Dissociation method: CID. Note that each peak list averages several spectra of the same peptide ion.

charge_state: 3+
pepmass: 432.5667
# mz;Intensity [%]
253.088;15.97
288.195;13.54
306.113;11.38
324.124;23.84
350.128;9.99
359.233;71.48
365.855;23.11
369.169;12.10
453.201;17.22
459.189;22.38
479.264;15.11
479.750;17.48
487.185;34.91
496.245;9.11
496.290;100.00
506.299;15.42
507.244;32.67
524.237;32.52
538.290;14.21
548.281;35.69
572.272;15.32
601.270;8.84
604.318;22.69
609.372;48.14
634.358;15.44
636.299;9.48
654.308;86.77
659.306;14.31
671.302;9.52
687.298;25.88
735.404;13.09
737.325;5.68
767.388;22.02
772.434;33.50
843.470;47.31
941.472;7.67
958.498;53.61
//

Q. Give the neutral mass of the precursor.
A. 1294.678 Da, where the mass equals 3 times (m/z − 1.00728).

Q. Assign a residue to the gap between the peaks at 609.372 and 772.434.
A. Between the peaks lies a gap of 163.062, matching tyrosine (Y), for which the residue mass is 163.063.

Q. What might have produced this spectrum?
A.
1. SIHDAYIHAIR (99%)

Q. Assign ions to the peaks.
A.
mz,ion
288.195,y2 +IR
359.233,y3 +A
496.290,y4 +H
609.372,y5 +I
772.434,y6 +Y
843.470,y7 +A
958.498,y8 +D
479.750,y8²⁺
548.281,y9²⁺ +H
365.855,y9³⁺
453.201,b4
524.237,b5 +A
687.298,b6 +Y
479.264,y4-NH3
941.472,y8-NH3
496.245,a5
659.306,a6
253.088,int. HD
324.124,int. HDA
350.128,int. DAY
487.185,int. HDAY